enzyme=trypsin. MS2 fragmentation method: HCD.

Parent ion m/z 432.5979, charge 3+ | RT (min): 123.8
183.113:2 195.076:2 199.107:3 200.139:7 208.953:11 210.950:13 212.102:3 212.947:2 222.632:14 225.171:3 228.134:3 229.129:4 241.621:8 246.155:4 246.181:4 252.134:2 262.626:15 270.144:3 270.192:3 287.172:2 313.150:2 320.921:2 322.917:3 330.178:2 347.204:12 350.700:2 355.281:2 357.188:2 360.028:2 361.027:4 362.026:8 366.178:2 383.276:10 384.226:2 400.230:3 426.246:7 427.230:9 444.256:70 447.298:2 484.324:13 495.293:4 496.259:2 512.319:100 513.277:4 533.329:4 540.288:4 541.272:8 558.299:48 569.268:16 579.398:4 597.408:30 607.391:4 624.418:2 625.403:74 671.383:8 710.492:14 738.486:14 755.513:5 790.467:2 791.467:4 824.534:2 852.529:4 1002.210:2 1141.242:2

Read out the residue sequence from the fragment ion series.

A neutral mass of 1294.772 Da follows from the precursor at m/z 432.5979 with charge 3+.

The y ions, taken from the C-terminus, build up from water plus a proton (19.018):
y2 246.155: +227.137 = maybe A + R, or L/I + N, or Q + V; order not shown
y3 347.204: +101.049 = T
y4 444.256: +97.052 = P
y5 558.299: +114.043 = N
y6 671.383: +113.084 = L/I
Intact peptide (MH+) less the final y ion: 624.40 = a gap, left open

b series read N-terminus first; origin at a proton (1.007):
b2 270.192: +269.185 = maybe L/I + R; order not shown
b3 383.276: +113.084 = L/I
b4 512.319: +129.043 = E
b5 625.403: +113.084 = L/I
b6 738.486: +113.083 = L/I
b7 852.529: +114.043 = N

Result: [gap 269.185]LELLNPT[gap 227.137], incomplete where a mass is shown. L stands for leucine or isoleucine, which have the same mass.

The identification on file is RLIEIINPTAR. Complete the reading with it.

RL weighs 269.185, for the gap of 269.185.
AR weighs 227.138, for the gap of 227.137.
The whole peptide comes to 1294.772 Da, against 1294.772 measured.

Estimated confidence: 99%
Marked peaks: {"internal PT": 199.107, "internal IN-CO": 200.139, "internal NP": 212.102, "y4^2": 222.632, "internal IN": 228.134, "y2-NH3": 229.129, "y2": 246.155, "internal PTA-H2O": 252.134, "internal PTA": 270.144, "b2": 270.192, "internal NPT": 313.150, "y3-NH3": 330.178, "y3": 347.204, "a3": 355.281, "b3": 383.276, "y7-NH3^2": 384.226, "y4-H2O": 426.246, "y4-NH3": 427.230, "y4": 444.256, "a4": 484.324, "b4-NH3": 495.293, "b4": 512.319, "y5-H2O": 540.288, "y5-NH3": 541.272, "y5": 558.299, "a5": 597.408, "b5-H2O": 607.391, "b5": 625.403, "y6": 671.383, "a6": 710.492, "b6": 738.486, "a7": 824.534, "b7": 852.529}